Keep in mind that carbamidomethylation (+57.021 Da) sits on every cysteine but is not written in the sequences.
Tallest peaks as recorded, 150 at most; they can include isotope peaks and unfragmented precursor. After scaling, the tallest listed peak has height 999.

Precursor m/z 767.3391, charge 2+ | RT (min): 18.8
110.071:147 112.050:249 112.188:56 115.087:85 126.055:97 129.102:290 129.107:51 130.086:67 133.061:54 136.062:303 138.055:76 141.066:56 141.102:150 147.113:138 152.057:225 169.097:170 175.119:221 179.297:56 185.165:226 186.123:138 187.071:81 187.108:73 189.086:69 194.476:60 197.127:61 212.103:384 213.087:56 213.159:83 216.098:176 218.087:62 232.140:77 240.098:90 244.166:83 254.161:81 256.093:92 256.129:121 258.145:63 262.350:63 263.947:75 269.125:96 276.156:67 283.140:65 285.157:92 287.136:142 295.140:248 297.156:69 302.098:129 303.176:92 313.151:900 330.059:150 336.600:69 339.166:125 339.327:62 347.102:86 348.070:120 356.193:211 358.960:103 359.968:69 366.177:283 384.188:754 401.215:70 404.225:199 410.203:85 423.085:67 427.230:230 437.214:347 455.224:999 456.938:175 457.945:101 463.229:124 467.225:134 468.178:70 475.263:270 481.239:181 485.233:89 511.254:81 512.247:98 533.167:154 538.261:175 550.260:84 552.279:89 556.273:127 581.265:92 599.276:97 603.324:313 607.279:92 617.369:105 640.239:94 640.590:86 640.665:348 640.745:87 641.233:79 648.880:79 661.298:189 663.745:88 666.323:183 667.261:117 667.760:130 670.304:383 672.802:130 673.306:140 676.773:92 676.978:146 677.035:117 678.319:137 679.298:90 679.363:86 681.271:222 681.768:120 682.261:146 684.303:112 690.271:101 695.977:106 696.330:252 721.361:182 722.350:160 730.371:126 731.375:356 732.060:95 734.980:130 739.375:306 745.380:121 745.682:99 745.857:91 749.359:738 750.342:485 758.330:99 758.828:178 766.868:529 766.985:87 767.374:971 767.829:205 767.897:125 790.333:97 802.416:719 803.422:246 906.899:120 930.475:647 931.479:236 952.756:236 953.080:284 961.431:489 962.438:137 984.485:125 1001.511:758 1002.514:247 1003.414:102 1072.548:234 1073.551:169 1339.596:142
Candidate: GEDCAAQAQQATQR (firm, 99%)
Share of listed intensity explained: 20% | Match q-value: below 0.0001 | Organism: Mus musculus | Neutral mass: 1532.664 Da
Annotated peaks: 175.119 y1; 187.071 b2; 302.098 b3; 303.176 y2; 347.102 DCA internal; 404.225 y3; 475.263 y4; 533.167 b5; 603.324 y5; 731.375 y6; 758.330 precursor-H2O^2+; 758.828 precursor-NH3^2+; 802.416 y7; 803.422 y7 13C; 930.475 y8; 931.479 y8 13C; 984.485 y9-NH3; 1001.511 y9; 1002.514 y9 13C; 1072.548 y10; 1073.551 y10 13C

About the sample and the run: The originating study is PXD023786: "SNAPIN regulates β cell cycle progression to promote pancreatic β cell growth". Sample from Mus musculus. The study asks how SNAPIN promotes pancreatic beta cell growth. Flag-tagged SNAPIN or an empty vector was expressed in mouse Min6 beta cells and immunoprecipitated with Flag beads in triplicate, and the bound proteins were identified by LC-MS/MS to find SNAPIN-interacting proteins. Conditions of this sample: strain: Min6; material: pancreatic beta cell line cells; treatment: anti-Flag pull-down; extract: Flag immunoprecipitation eluate. Enzyme: trypsin. Acquisition details: instrument Orbitrap Fusion Lumos, fragmentation HCD.